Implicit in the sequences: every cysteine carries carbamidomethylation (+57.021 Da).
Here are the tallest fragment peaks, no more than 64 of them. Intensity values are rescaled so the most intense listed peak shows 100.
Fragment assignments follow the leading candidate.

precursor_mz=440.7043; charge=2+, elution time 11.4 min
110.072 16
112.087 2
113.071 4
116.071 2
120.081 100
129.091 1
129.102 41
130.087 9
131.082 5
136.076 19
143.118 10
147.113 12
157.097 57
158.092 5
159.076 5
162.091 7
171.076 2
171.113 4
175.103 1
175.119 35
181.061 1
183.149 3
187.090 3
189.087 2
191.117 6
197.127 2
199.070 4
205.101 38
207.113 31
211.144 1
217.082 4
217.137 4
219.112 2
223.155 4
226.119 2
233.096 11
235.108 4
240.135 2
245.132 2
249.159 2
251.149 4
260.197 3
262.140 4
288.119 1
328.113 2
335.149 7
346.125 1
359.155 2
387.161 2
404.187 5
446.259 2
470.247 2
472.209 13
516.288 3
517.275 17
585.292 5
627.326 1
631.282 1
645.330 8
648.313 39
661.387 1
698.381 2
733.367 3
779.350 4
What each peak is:
- 112.087: imm. R-NH3
- 158.092: y1-NH3
- 175.119: y1
- 205.101: a2
- 233.096: b2
- 346.125: b3-H2O
- 387.161: y3-NH3
- 404.187: y3
- 517.275: y4
- 631.282: y5-NH3
- 648.313: y5
- 779.350: y6
Plausible peptides:
#1 TMMLNDR (secure)
Chemical formula: C34H61N11O12S2; Precursor error: -0.2 ppm; Bond coverage: 5 of 6; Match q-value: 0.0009; Measured neutral mass: 879.394 Da; Order not fixed by the main ion series: N5-D6

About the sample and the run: Proteolysis was carried out with trypsin. Recorded on Q Exactive.